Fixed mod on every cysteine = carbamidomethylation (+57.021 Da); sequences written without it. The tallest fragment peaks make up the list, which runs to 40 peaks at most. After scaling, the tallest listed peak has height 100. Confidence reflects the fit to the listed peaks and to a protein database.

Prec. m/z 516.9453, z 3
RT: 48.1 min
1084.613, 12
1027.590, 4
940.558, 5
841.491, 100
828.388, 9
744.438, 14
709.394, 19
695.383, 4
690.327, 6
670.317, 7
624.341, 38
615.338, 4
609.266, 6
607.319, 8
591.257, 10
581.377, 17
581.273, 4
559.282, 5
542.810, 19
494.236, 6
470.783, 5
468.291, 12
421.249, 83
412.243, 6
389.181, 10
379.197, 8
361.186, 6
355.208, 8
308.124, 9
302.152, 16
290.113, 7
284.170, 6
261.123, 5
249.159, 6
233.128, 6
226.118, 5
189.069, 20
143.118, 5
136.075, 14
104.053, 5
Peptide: MGIYGSVPYLLAHK (0.99)
Molecular formula: C73H113N17O18S; Monoisotopic mass: 1547.8170 Da; Intensity explained: 85%; Bond coverage: 12 of 13; Neutral mass: 1547.814 Da
Peaks accounted for:
  284.170 y2+
  355.208 y3+
  468.291 y4+
  581.377 y5+
  744.438 y6+
  841.491 y7+
  421.249 y7++
  940.558 y8+
  470.783 y8++
  1027.590 y9+
  1084.613 y10+
  542.810 y10++
  624.341 y11++
  709.394 y13++
  189.069 b2+
  302.152 b3+
  609.266 b6+
  615.338 y11-H2O++
  591.257 b6-H2O+
  690.327 b7-H2O+
  581.273 a6+
  233.128 PY-CO internal
  261.123 PY internal
  290.113 YGS-H2O internal
  308.124 YGS internal
  695.383 PYLLAH internal
  104.053 Imm-M
  136.075 Imm-Y
Likely also present: GGHEIILSAFDNFK/3 at m/z 516.60, with b5+ 494.236, b6+ 607.319, y5+ 670.317, y7+ 828.388

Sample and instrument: Fragmentation was carried out by HCD. The sample consists of synthetic peptides.